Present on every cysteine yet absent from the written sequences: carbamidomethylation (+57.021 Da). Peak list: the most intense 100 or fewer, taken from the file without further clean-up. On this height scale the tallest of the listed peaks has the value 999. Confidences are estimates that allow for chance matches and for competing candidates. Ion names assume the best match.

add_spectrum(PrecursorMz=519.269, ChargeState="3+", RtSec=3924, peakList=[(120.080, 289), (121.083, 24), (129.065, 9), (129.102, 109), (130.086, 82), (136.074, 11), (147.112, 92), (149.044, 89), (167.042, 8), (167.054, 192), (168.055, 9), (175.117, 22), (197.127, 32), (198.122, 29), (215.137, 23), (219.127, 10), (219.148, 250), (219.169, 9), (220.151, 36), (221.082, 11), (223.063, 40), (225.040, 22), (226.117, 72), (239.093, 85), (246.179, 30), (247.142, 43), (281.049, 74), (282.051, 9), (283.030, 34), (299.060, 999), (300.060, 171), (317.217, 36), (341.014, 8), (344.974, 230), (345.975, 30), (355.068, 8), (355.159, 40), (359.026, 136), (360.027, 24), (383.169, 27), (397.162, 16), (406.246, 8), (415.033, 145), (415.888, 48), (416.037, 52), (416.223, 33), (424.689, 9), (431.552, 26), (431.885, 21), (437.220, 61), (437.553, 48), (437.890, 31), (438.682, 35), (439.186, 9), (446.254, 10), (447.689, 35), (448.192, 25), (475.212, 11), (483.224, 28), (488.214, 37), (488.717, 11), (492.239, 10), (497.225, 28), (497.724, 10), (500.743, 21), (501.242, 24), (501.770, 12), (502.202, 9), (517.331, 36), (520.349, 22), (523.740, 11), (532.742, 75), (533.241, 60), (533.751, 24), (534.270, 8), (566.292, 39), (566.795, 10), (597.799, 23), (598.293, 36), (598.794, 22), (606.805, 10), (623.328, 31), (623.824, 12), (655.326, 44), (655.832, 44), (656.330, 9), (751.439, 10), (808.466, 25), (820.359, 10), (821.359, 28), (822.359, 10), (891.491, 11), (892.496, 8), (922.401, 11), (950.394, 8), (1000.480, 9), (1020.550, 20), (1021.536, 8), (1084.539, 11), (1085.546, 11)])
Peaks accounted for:
- 120.080: F immonium
- 121.083: F immonium+i
- 129.102: y1-H2O
- 130.086: y1-NH3
- 147.112: y1
- 219.148: a2
- 220.151: a2+i
- 246.179: y2
- 247.142: b2
- 317.217: y3
- 355.159: internal-PQE
- 437.220: y12^3
- 437.553: y12^3+i
- 437.890: y12^3+2i
- 517.331: y5
- 534.270: y10-NH3^2
- 597.799: y11-H2O^2
- 598.293: y11-NH3^2
- 598.794: y11-NH3^2+i
- 606.805: y11^2
- 623.328: y12-CH4SO^2
- 623.824: y12-CH4SO^2+i
- 655.326: y12^2
- 655.832: y12^2+i
- 656.330: y12^2+2i
- 751.439: y7
- 808.466: y8
- 1084.539: y10
- 1085.546: y10+i
Peptide: FVPQEM[+15.9949]GPHTVAVK
Probability: 0.99
Theoretical neutral mass: 1554.7864 Da
Share of listed intensity explained: 30%
Source protein: Filamin-C (FLNC, Q14315)
Position in protein: 2278-2291
Observed mass: 1554.785 Da
Order not shown by the fragments: F1-V2, E5-M6, P8-H9, T10-V11

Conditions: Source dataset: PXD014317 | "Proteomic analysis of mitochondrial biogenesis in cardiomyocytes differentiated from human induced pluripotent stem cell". Species listed for the study: Homo sapiens and Mus musculus. Conditions of this sample: material: iPSC-derived cardiomyocytes; time: day 40 of differentiation; extract: mitochondria-enriched protein extract. Protease for the digest: trypsin. These spectra were measured on Q Exactive.